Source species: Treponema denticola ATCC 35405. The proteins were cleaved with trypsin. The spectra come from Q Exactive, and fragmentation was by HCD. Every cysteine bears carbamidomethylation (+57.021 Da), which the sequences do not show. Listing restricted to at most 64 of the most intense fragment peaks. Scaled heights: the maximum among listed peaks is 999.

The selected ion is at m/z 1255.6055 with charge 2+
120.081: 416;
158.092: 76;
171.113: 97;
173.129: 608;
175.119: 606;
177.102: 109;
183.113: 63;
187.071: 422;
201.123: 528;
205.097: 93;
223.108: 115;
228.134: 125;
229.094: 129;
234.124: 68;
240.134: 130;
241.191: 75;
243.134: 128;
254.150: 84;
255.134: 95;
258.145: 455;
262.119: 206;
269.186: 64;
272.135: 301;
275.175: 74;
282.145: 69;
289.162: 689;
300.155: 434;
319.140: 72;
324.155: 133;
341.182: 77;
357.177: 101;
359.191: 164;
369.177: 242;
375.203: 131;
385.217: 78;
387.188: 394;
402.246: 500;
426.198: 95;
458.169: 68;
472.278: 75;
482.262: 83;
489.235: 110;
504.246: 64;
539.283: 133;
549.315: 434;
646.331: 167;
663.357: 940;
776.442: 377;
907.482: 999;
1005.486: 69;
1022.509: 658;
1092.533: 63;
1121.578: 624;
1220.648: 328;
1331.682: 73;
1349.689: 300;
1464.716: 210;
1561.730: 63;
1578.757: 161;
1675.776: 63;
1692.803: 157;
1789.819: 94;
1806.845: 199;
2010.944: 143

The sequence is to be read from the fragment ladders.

Charge 2+ and m/z 1255.6055 put the neutral mass of the precursor at 2509.196 Da.

We read the y series from the C-terminus, starting from water plus a proton (19.018):
y1 175.119: +156.101 = R
y2 289.162: +114.043 = N
y3 402.246: +113.084 = L/I
y4 549.315: +147.069 = F
y5 663.357: +114.042 = N
y6 776.442: +113.085 = L/I
y7 907.482: +131.040 = M
y8 1022.509: +115.027 = D
y9 1121.578: +99.069 = V
y10 1220.648: +99.070 = V
y11 1349.689: +129.041 = E
y12 1464.716: +115.027 = D
y13 1578.757: +114.041 = N
y14 1692.803: +114.046 = N
y15 1806.845: +114.042 = N
y17 2010.944: +204.099 = a gap that may be F + G (this step gives no order)
Last y ion to whole peptide (MH+): 499.26 = a gap that this step does not resolve

b series, N-terminal residue first, counted from a proton (1.007):
b2 201.123: +200.116 = a gap that may be L/I + S, or T + V (this step gives no order)
b3 258.145: +57.022 = G
b4 387.188: +129.043 = E

Joining the ladders at b 387.188 and y 2010.944: 113.08 = L/I

These steps get as far as [200.116]GEL[204.099]NNNDEVVDMLNFLNR, leaving the gaps open. Mass does not tell L from I, so L stands for either.

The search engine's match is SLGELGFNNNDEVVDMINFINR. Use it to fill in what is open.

SL weighs 200.116, for the gap of 200.116.
GF weighs 204.090, for the gap of 204.099.
The peptide's calculated mass is 2509.191 Da.

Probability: 0.99
Identified fragments: {"y7": 907.48, "y5": 663.36, "y2": 289.16, "y8": 1022.51, "y9": 1121.58, "a2": 173.13, "y1": 175.12, "b2": 201.12, "y3": 402.25, "b3": 258.15, "y4": 549.32, "internal LGE": 300.16, "internal GE": 187.07, "F immonium": 120.08, "b4": 387.19, "y6": 776.44, "y10": 1220.65, "y2-NH3": 272.14, "y11": 1349.69, "b4-H2O": 369.18, "y12": 1464.72, "internal FN": 262.12, "y15": 1806.85, "y5-NH3": 646.33, "a4": 359.19, "y13": 1578.76, "y14": 1692.80, "y17": 2010.94, "b6-H2O": 539.28, "internal INF": 375.20, "b3-H2O": 240.13, "internal NN": 229.09, "internal EL": 243.13, "internal IN": 228.13, "internal GF-CO": 177.10, "internal GELG": 357.18, "internal LG": 171.11, "y15-NH3": 1789.82, "internal GF": 205.10, "b5-H2O": 482.26, "y3-NH3": 385.22, "y1-NH3": 158.09, "y11-H2O": 1331.68, "internal GFN": 319.14, "y8-NH3": 1005.49, "internal LGE-H2O": 282.15, "internal FN-CO": 234.12, "y14-NH3": 1675.78, "b2-H2O": 183.11, "y13-NH3": 1561.73}